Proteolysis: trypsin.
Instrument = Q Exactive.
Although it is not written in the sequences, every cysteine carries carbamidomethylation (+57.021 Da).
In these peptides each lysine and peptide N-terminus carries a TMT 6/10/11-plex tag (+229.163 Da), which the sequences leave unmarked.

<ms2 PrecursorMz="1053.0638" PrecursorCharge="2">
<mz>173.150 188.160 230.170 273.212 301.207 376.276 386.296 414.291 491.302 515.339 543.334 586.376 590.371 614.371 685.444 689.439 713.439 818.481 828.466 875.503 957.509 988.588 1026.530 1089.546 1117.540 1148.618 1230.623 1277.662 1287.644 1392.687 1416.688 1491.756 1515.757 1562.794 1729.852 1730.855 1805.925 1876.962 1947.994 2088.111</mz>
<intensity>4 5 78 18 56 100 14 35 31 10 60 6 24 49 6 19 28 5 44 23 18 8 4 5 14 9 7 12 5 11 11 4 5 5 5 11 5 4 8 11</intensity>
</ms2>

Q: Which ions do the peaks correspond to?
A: 376.276 -> y1 +K; 491.302 -> y2 +D; 590.371 -> y3 +V; 689.439 -> y4 +V; 818.481 -> y5 +E; 875.503 -> y6 +G; 988.588 -> y7 +L; 1148.618 -> y8 +C; 1277.662 -> y9 +E; 1392.687 -> y10 +D; 1491.756 -> y11 +V; 1562.794 -> y12 +A; 301.207 -> b1 +A; 414.291 -> b2 +I; 543.334 -> b3 +E; 614.371 -> b4 +A; 713.439 -> b5 +V; 828.466 -> b6 +D; 957.509 -> b7 +E; 1117.540 -> b8 +C; 1230.623 -> b9 +L; 1287.644 -> b10 +G; 1416.688 -> b11 +E; 1515.757 -> b12 +V; 1729.852 -> b14 +VD; 273.212 -> a1; 386.296 -> a2; 515.339 -> a3; 586.376 -> a4; 685.444 -> a5; 1089.546 -> a8; 230.170 -> whole tag

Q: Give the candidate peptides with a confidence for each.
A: AIEAVDECLGEVVDK (prob. 99%)

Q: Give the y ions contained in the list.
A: y1, y2, y3, y4, y5, y6, y7, y8, y9, y10, y11 and y12.

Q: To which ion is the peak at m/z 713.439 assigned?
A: That's b5 at m/z 713.439, in other words the first 5 residues (AIEAV), charge 1+.